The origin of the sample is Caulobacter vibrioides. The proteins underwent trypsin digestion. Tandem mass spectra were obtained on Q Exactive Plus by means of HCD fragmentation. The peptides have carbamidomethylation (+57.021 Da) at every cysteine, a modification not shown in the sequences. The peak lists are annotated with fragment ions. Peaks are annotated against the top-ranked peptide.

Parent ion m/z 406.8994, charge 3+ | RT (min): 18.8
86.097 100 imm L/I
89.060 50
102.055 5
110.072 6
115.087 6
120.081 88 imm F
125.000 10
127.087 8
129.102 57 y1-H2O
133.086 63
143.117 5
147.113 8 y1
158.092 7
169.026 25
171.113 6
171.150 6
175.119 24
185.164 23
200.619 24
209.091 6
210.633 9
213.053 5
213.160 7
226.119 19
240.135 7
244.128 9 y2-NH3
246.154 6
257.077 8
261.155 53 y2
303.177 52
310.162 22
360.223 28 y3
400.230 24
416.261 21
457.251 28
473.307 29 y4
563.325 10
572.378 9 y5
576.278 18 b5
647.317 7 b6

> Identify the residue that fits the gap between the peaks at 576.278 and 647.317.
The peaks are 71.039 apart, matching alanine (A) with residue mass 71.037.

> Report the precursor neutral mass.
1217.676 Da = 3 × (m/z − 1.00728).

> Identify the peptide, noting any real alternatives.
FDKNAAVIVNK (0.99)

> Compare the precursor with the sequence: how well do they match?
m/z calculated: 406.8996. Resulting error: -0.4 ppm.

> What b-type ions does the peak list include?
b5 and b6.

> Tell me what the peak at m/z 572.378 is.
The peak at m/z 572.378 is assigned to y5, which represents the last 5 residues (VIVNK), charge 1+.